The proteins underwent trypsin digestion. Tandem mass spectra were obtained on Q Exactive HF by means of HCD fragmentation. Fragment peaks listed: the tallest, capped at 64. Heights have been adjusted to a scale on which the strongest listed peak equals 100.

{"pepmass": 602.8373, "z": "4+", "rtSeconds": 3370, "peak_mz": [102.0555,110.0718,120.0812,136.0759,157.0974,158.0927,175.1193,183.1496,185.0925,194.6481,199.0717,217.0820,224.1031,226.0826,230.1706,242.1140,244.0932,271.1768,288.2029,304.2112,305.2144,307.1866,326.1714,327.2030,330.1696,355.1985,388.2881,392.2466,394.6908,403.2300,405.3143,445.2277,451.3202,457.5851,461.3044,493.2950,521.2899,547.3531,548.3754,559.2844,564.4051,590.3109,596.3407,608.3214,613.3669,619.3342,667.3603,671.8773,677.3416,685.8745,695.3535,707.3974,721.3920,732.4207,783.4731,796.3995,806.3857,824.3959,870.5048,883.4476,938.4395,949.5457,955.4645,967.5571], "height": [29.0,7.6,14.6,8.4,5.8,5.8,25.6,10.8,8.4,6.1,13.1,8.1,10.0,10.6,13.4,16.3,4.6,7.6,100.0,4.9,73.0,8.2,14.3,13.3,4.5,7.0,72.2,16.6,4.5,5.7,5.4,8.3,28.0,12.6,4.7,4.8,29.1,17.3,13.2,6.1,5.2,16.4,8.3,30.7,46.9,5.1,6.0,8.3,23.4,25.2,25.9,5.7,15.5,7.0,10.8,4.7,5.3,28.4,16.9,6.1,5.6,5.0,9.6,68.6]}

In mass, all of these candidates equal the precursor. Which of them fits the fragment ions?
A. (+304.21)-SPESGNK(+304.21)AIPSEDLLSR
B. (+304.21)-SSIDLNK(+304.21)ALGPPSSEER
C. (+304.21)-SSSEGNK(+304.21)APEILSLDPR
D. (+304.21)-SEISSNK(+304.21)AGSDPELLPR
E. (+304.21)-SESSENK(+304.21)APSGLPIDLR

Best fit: E

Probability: 99%
Ions assigned:
imm(E): 102.0555
internal-PS-CO: 157.0974
y1-NH3: 158.0927
y1: 175.1193
internal-PS: 185.0925
internal-ES-H2O: 199.0717
internal-ES: 217.0820
internal-PSG-H2O: 224.1031
internal-EN-H2O: 226.0826
internal-PSG: 242.1140
internal-EN: 244.0932
y2-NH3: 271.1768
y2: 288.2029
cleaved tag: 305.2144
y5²⁺: 307.1866
internal-PID: 326.1714
internal-PSGL: 355.1985
b1: 392.2466
y3: 403.2300
a2: 493.2950
b2: 521.2899
internal-NK(+304.21): 547.3531
b3-H2O: 590.3109
y5-NH3: 596.3407
b3: 608.3214
y5: 613.3669
a4: 667.3603
b4-H2O: 677.3416
b7²⁺: 685.8745
b4: 695.3535
b8²⁺: 721.3920
y7: 783.4731
a5: 796.3995
b5-H2O: 806.3857
b5: 824.3959
y8: 870.5048
b6: 938.4395
y9-H2O: 949.5457
y9: 967.5571